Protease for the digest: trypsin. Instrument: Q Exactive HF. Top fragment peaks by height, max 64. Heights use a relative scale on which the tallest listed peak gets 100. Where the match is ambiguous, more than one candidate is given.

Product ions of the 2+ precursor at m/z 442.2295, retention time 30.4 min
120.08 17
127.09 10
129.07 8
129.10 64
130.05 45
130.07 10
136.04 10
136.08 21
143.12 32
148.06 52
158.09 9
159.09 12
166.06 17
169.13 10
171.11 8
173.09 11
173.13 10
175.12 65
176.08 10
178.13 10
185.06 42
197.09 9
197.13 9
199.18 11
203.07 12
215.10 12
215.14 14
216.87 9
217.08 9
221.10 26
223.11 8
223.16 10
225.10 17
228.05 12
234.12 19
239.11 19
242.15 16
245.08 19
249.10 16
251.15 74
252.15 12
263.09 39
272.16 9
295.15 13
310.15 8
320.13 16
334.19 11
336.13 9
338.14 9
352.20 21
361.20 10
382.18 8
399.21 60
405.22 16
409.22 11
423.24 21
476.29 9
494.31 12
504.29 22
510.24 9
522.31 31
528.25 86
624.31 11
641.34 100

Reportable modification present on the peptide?
The answer is no.

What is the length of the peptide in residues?
8 residues.

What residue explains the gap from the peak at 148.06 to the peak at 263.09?
Taking the difference yields 115.03, in agreement with aspartate (D), residue mass 115.03.

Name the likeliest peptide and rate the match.
LHTAVVDE - 99%

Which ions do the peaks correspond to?
y1 +E 148.06
y2 +D 263.09
b2 +LH 251.15
b3 +T 352.20
b4 +A 423.24
b5 +V 522.31
y1-H2O 130.05
y2-H2O 245.08
b3-H2O 334.19
b4-H2O 405.22
b5-H2O 504.29
a2 223.16
a5 494.31
internal TAV 272.16
internal HTA 310.15
internal HTAV 409.22

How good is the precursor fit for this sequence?
Calculated m/z 442.2296 implies an error of -0.3 ppm.

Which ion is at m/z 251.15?
The ion observed at m/z 251.15 is b2. It represents the first 2 residues (LH), charge 1+.

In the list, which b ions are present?
b2, b3, b4 and b5.